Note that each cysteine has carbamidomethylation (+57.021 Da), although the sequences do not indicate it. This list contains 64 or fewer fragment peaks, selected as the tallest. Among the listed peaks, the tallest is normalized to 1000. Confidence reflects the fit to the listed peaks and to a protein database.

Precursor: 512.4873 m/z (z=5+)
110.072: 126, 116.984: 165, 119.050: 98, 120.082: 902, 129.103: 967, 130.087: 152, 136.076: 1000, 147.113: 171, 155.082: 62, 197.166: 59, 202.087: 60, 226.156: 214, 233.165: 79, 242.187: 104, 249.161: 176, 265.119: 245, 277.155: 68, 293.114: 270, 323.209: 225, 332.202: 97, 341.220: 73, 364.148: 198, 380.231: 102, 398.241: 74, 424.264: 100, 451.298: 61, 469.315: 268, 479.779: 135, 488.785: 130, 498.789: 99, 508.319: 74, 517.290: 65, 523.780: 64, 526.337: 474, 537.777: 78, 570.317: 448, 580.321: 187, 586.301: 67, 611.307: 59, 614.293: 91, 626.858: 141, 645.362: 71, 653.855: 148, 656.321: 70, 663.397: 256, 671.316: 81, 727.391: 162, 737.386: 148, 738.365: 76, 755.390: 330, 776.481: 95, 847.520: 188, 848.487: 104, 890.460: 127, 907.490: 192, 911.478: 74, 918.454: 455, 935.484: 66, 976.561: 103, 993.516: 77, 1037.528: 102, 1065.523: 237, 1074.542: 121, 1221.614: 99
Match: IKPMVRDGVYFLYEALHGPPKK [very strong, 99%]
Modified residues: none
Intensity explained: 67%
Bond coverage: 12 of 21
Species: Homo sapiens
Neutral mass: 2557.400 Da
Residues the ladder does not order: I1-K2, P3-V9, P19-K21
Peak labels: 110.072 = H immonium | 120.082 = F immonium | 129.103 = y1-H2O | 130.087 = y1-NH3 | 136.076 = Y immonium | 147.113 = y1 | 155.082 = internal-GP | 226.156 = internal-KP | 242.187 = b2 | 249.161 = internal-LY-CO | 265.119 = internal-YE-CO | 277.155 = internal-LY | 293.114 = internal-YE | 323.209 = internal-PPK | 332.202 = y6++ | 380.231 = y7-NH3++ | 424.264 = y8++ | 469.315 = y4 | 479.779 = y9-H2O++ | 488.785 = y9++ | 498.789 = b9++ | 526.337 = y5 | 570.317 = y10++ | 580.321 = b10++ | 626.858 = y11++ | 653.855 = b11++ | 656.321 = internal-PMVRDG | 663.397 = y6 | 776.481 = y7 | 847.520 = y8 | 976.561 = y9

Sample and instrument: Sampled organism(s): Homo sapiens. Protein digestion was performed with trypsin. Fragmentation method: HCD.